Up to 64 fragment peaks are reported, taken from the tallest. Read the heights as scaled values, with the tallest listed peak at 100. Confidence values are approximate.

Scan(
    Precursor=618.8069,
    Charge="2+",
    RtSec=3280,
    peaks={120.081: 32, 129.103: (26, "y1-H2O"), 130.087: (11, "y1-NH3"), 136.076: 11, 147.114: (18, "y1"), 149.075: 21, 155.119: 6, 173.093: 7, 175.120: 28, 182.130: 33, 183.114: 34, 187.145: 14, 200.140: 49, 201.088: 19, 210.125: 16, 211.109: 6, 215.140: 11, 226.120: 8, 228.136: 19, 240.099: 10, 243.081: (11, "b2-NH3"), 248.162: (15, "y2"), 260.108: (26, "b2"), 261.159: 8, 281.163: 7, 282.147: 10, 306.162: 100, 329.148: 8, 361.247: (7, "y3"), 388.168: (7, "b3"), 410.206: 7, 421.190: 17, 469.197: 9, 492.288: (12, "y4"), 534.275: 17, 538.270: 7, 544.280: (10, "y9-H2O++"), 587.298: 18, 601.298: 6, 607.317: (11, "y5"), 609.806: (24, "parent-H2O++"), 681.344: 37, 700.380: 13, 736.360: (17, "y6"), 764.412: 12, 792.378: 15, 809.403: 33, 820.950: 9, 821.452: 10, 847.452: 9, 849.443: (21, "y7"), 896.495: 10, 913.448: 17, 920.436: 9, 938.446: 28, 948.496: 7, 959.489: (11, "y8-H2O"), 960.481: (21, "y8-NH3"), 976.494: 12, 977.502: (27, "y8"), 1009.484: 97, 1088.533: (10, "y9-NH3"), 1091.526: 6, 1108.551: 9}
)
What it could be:
- MQQLEDMLTK (confident)
Modified residues: none | Chemical formula: C51H89N13O18S2 | Theoretical neutral mass: 1235.5890 Da | Precursor mass error: +8.3 ppm | Explained intensity: 25% | Protein match: Alpha-1-antitrypsin (LOC113909083, A0A6P9FKJ0) | Observed mass: 1235.599 Da | Order not shown by the fragments: M1-Q2

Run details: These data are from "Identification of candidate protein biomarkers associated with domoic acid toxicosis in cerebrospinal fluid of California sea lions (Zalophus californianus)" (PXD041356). In terms of species, the sample is from Zalophus californianus. Proteomics of cerebrospinal fluid from stranded California sea lions to find candidate biomarkers of domoic acid toxicosis. Animals were grouped as acute toxicosis (n=8), chronic toxicosis (n=19) or no toxicosis (n=13), with 40 post-mortem CSF samples analysed label-free. The sample: material: cerebrospinal fluid; setting: stranded animals in rehabilitation, collected post-mortem. Peptides were produced with trypsin as the protease. The instrument in this experiment was Orbitrap Fusion Lumos.